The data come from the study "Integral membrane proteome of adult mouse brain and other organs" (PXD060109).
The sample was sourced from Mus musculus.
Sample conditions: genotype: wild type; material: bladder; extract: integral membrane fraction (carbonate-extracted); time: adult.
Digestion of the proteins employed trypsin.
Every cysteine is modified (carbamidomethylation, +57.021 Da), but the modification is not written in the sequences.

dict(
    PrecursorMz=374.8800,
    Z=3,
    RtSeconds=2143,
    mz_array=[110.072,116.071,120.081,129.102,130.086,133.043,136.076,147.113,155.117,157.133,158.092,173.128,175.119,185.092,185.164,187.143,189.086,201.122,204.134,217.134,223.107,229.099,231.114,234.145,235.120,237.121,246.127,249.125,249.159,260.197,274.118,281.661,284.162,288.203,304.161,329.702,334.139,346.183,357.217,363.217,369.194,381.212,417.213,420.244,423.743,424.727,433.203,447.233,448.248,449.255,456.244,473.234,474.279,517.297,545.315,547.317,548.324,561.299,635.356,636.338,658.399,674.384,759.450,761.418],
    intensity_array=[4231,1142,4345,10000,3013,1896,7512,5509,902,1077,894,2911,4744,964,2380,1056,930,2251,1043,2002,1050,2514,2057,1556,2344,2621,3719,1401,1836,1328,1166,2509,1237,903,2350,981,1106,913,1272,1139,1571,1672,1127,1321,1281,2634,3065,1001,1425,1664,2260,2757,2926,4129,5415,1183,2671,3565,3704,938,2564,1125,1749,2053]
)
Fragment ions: 129.102 [y1-H2O], 136.076 [Y immonium], 147.113 [y1], 545.315 [y5], 130.086 [y1-NH3], 474.279 [y4], 658.399 [y6], 249.159 [a2], 759.450 [y7], 423.743 [y8++], 329.702 [y6++]
Best candidate: IYSTLAGNRK
How sure: 0.99
PTMs: none
Molecular formula: C49H83N15O15
Calculated mass: 1121.6193 Da
Error: -1.0 ppm
Intensity explained: 29%
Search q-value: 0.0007